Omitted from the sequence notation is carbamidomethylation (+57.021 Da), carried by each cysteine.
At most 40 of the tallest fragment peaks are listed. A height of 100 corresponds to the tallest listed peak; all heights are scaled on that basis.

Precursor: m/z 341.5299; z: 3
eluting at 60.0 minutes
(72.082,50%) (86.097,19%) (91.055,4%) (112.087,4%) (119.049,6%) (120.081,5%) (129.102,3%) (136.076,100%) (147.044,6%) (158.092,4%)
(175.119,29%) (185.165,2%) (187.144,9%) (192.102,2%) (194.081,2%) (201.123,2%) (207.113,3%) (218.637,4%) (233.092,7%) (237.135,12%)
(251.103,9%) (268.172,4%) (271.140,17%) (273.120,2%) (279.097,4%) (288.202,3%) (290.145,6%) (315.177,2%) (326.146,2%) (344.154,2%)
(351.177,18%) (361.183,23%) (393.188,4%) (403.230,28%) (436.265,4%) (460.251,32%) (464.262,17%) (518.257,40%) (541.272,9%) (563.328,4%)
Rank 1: VHNLVVGER (firm, 99%)
PTMs: none; Error: +1.0 ppm; Share of listed intensity explained: 43%; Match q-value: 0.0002; Order not shown by the fragments: V1-H2, G7-E8
Interpreted peaks:
72.08  imm(V)
86.10  imm(L/I)
112.09  imm(R-NH3)
158.09  y(1)-NH3
175.12  y(1)
237.14  b(2)
344.15  y(3)-NH3
351.18  b(3)
361.18  y(3)
436.27  a(4)
460.25  y(4)
464.26  b(4)
563.33  b(5)

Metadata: Proteins were digested with trypsin. Note that the data were acquired on Q Exactive with HCD fragmentation.